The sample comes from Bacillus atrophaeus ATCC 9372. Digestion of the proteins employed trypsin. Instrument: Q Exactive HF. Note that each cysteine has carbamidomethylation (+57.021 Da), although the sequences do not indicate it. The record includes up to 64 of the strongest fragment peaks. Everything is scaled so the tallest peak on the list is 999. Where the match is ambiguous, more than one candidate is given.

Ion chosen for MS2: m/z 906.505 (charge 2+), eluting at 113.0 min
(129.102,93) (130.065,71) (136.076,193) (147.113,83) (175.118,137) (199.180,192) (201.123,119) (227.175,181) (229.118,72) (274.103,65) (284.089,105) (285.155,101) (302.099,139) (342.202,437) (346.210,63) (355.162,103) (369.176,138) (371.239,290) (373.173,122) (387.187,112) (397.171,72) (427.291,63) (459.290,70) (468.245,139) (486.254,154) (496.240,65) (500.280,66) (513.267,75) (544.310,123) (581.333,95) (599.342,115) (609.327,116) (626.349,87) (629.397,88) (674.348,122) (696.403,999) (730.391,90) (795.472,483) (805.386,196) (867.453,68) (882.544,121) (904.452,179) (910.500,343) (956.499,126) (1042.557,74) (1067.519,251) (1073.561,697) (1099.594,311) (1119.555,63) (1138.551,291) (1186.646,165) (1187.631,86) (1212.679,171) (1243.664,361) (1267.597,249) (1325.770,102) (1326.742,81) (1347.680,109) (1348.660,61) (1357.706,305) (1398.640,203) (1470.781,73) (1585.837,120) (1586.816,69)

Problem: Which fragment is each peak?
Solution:
y1 175.118
y3 371.239
y4 500.280
y6 696.403
y7 795.472
y8 910.500
y9 1073.561
y10 1186.646
y11 1243.664
y12 1357.706
y13 1470.781
b2 227.175
b3 342.202
b6 626.349
b6-NH3 609.327
a2 199.180
int LD-CO 201.123
int LD 229.118
int LNG 285.155
imm Y 136.076

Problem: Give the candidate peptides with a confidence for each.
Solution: ILDLNGLYDVPVEPVR
P(correct): 90%
Probably mixed in: EGDIMEAYVMQEIER, charge 2, m/z 906.91; its peaks: b3 302.099, y5 674.348, y6 805.386, y7 904.452, y8 1067.519, y9 1138.551, y10 1267.597, y11 1398.640